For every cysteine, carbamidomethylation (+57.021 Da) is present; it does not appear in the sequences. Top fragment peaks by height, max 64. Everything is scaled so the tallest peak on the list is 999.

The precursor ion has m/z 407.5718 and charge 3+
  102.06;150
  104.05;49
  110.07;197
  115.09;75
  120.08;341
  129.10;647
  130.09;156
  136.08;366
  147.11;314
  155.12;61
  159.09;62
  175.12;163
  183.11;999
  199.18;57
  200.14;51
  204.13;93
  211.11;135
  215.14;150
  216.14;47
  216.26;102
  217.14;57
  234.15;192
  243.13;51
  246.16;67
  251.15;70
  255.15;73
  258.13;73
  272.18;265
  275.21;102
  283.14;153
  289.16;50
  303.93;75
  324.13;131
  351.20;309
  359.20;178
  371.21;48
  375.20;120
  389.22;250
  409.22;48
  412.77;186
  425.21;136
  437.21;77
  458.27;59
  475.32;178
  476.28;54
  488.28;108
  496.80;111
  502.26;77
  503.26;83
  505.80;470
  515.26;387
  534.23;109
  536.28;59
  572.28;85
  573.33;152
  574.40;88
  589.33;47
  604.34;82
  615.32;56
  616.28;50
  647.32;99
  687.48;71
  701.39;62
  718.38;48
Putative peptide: KKVFETLEAR (0.99)
Modifications: none
Chemical formula: C55H93N15O16
Calculated monoisotopic mass: 1219.6925 Da
Precursor error: +0.9 ppm
Share of listed intensity explained: 18%
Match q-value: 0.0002
Source protein: Nuclear factor NF-kappa-B p105 subunit (Nfkb1, P25799)
Position in protein: 145-154
Precursor neutral mass: 1219.694 Da
Order taken from the database: V3-F4
Peak assignments: 175.12 y1; 246.16 y2; 375.20 y3; 488.28 y4; 589.33 y5; 718.38 y6; 129.10 b2++; 102.06 immonium E; 120.08 immonium F

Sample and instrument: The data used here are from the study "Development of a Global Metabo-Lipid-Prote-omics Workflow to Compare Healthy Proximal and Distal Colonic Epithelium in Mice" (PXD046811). The sample comes from Mus musculus. Sample conditions: genotype: wild type; health: healthy. Enzyme: trypsin. Tandem mass spectra were obtained on Q Exactive HF-X by means of HCD fragmentation.